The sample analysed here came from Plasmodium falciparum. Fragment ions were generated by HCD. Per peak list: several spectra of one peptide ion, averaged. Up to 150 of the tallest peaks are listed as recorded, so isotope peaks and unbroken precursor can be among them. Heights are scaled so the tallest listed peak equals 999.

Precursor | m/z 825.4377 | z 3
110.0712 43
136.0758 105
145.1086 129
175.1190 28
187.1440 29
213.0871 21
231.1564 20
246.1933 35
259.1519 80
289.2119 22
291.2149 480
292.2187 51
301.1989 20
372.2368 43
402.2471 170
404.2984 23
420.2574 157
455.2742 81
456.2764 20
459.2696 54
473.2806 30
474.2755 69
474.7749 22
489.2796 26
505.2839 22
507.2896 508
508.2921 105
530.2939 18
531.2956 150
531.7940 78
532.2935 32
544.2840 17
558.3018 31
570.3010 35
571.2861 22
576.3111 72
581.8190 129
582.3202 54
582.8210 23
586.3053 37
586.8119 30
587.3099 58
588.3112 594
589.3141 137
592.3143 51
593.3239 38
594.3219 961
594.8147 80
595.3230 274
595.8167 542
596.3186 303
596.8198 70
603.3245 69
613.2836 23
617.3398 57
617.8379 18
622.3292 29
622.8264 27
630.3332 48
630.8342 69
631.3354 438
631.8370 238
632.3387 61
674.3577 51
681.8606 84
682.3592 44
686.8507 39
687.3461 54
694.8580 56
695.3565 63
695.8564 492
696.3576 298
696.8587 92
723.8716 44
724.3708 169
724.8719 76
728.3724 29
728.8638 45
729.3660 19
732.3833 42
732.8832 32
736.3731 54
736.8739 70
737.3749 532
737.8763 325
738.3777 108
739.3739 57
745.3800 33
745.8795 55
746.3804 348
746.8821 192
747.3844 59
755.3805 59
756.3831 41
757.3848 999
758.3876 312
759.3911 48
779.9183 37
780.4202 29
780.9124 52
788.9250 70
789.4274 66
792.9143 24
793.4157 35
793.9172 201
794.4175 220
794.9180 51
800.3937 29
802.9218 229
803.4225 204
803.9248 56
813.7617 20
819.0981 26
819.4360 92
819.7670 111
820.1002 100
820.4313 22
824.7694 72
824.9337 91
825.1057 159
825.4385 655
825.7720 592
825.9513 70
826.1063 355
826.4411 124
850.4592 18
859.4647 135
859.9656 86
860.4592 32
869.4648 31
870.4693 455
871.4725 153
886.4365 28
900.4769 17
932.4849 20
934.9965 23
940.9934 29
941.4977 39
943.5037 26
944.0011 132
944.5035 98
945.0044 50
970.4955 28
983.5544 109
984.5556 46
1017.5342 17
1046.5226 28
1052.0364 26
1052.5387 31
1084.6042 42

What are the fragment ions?
291.2149 y_1
420.2574 y_2
507.2896 y_3
594.3219 y_4
757.3848 y_5
870.4693 y_6
983.5544 y_7
1084.6042 y_8
900.4769 y_13^2
944.0011 y_14^2
1052.0364 y_16^2
259.1519 b_1
372.2368 b_2
473.2806 b_3
588.3112 b_4
474.2755 b_6^2
531.2956 b_7^2
595.8167 b_8^2
631.3354 b_9^2
695.8564 b_10^2
746.3804 b_11^2
802.9218 b_12^2
859.4647 b_13^2
940.9934 b_14^2
402.2471 y_2-18
489.2796 y_3-18
576.3111 y_4-18
755.3805 y_12-18^2
934.9965 y_14-18^2
455.2742 b_3-18
570.3010 b_4-18
571.2861 b_4-17
622.3292 b_9-18^2
686.8507 b_10-18^2
687.3461 b_10-17^2
737.3749 b_11-18^2
793.9172 b_12-18^2
850.4592 b_13-18^2
932.4849 b_14-17^2
231.1564 a_1
819.4360 prec-18^3
825.4385 prec^3
589.3141 internal DSK[iTRAQ4plex]N
603.3245 internal SK[iTRAQ4plex]NE
136.0758 imm. Y
145.1086 intact tag
292.2187 y_1 M+1
456.2764 b_3-18 M+1
474.7749 b_6^2 M+1
508.2921 y_3 M+1
531.7940 b_7^2 M+1
532.2935 b_7^2 M+2
595.3230 y_4 M+1
596.3186 b_8^2 M+1
596.8198 b_8^2 M+2
622.8264 b_9-18^2 M+1
631.8370 b_9^2 M+1
632.3387 b_9^2 M+2
696.3576 b_10^2 M+1
696.8587 b_10^2 M+2
737.8763 b_11-18^2 M+1
738.3777 b_11-18^2 M+2
746.8821 b_11^2 M+1
747.3844 b_11^2 M+2
758.3876 y_5 M+1
759.3911 y_5 M+2
794.4175 b_12-18^2 M+1
794.9180 b_12-18^2 M+2
803.4225 b_12^2 M+1
803.9248 b_12^2 M+2
819.7670 prec-18^3 M+1
820.1002 prec-18^3 M+2
820.4313 prec-18^3 M+3
825.7720 prec^3 M+1
826.1063 prec^3 M+2
826.4411 prec^3 M+3
859.9656 b_13^2 M+1
860.4592 b_13^2 M+2
871.4725 y_6 M+1
941.4977 b_14^2 M+1
944.5035 y_14^2 M+1
945.0044 y_14^2 M+2
984.5556 y_7 M+1
1052.5387 y_16^2 M+1

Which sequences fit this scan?
1) [iTRAQ4plex]-NLTDSK[iTRAQ4plex]NEAETLIYSSEK[iTRAQ4plex]	secure, 99%

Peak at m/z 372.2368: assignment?
The m/z 372.2368 peak is b_2, meaning the first 2 residues (NL), charge 1+.

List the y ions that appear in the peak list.
y1, y2, y3, y4, y5, y6, y7, y8, y13, y14 and y16.